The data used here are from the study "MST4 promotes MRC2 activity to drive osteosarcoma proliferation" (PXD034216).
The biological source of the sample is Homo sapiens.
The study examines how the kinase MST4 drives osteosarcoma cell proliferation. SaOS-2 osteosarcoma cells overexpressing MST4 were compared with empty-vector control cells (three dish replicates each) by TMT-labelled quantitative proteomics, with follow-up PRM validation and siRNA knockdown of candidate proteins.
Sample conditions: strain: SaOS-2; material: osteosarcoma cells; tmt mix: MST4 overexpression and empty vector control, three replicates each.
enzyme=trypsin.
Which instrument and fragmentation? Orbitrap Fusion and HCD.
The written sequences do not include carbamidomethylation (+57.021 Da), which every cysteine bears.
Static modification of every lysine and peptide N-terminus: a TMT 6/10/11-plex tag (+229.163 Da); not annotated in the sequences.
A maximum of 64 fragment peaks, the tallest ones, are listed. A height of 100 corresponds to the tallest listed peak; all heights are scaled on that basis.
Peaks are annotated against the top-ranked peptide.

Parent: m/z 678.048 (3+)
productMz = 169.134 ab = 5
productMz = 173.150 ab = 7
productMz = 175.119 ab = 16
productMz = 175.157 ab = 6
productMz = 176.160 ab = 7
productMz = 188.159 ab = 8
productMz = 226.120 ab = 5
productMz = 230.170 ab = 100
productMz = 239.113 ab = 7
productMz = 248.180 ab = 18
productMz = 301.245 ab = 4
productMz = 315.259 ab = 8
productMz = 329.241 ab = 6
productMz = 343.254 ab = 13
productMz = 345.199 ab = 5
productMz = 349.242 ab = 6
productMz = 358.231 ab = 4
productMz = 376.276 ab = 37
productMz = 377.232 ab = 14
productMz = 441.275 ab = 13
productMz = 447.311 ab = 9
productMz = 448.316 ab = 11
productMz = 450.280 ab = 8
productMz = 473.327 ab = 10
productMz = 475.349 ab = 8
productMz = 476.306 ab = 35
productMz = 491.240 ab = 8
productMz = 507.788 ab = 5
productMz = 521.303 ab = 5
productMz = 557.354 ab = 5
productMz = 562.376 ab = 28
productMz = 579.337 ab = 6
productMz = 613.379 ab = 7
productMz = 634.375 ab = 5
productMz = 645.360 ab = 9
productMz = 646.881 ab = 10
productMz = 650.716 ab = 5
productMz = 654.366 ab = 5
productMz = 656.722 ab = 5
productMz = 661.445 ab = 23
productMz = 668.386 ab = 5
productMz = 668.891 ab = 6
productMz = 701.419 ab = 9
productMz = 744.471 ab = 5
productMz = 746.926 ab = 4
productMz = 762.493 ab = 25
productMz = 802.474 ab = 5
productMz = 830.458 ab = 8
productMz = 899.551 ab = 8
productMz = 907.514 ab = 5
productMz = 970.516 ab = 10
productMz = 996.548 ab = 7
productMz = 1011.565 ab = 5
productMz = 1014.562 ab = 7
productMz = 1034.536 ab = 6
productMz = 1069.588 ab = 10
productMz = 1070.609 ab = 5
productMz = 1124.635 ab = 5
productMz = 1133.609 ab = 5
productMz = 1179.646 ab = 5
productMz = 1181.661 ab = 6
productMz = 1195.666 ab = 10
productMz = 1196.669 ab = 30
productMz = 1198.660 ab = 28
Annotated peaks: cleaved tag 230.170 | a1 349.242 | y1 376.276 | y6-H2O++ 441.275 | a2 448.316 | y6++ 450.280 | y2 475.349 | b2 476.306 | y3 562.376 | y4 661.445 | b4 701.419 | y5 762.493 | b5 830.458 | y6 899.551 | b7-CH4SO 970.516 | b8-CH4SO 1069.588
Rank 1: FVPQEM[Oxidation]GVHTVSVK (confident)
Modifications: oxidation on M6
Intensity explained: 47%
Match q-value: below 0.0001
Species: Homo sapiens
Observed mass: 2031.122 Da
Stretches of unproven order: F1-V2, P3-Q4, M6-V8